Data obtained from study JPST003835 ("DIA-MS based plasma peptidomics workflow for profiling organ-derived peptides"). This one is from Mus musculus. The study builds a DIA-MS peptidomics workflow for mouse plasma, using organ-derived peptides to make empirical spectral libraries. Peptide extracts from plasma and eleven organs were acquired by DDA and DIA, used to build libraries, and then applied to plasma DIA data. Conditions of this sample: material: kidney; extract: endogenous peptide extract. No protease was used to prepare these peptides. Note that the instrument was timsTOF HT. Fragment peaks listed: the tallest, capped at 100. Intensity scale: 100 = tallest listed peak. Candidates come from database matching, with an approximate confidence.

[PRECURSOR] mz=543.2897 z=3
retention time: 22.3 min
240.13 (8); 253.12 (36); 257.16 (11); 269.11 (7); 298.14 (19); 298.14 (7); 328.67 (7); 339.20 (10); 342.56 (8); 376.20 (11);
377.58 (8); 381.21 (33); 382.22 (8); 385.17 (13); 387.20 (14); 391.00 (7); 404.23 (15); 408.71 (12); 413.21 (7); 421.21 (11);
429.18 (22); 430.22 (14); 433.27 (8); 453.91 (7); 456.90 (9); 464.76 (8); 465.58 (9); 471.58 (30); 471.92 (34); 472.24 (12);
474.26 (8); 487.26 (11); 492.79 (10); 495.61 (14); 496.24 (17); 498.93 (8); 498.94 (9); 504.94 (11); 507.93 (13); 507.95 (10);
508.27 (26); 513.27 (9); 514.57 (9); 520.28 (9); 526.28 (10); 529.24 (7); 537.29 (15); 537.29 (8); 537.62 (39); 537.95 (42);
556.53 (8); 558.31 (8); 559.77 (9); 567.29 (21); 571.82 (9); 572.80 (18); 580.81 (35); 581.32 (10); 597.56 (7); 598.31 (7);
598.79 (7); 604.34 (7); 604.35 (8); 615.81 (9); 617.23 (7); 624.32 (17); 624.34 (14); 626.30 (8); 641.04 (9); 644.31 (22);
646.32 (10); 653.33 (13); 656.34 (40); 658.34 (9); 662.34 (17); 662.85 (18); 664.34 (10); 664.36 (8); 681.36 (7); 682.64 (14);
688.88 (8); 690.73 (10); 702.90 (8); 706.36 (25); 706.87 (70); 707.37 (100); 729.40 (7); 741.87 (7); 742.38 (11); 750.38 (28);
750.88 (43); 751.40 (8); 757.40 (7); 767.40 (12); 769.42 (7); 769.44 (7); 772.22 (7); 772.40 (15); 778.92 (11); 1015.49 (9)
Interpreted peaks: 253.12 is y2; 328.67 is y5^2; 381.21 is y3; 385.17 is int. SPAE; 404.23 is int. FQK; 421.21 is b8-H2O^2; 429.18 is int. PAEM; 430.22 is b8^2; 471.58 is y12^3; 471.92 is y12^3 isotope; 492.79 is y8^2; 496.24 is b5-NH3; 513.27 is b5; 537.29 is precursor-H2O^3; 537.62 is precursor-NH3^3; 537.95 is precursor-NH3^3 isotope; 558.31 is y9^2; 567.29 is int. FQKY; 615.81 is b11-NH3^2; 624.32 is b11^2; 626.30 is b6-H2O; 644.31 is b6; 656.34 is y5; 658.34 is y11^2; 706.87 is y12^2; 707.37 is y12^2 isotope; 741.87 is y13-NH3^2; 750.38 is y13^2; 750.88 is y13^2 isotope; 769.42 is y6; 772.40 is b7
Proposed sequence: KSPAEMKSIFQKYA
Confidence: confident, 99%
Modifications: none; Calculated mass: 1626.8440 Da; Mass error: +2.0 ppm; Bonds covered: 10 of 13; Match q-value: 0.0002; Protein match: Protein S100-G (S100g, P97816); Residues: 5-18; Protein's organism: Mus musculus; Measured neutral mass: 1626.847 Da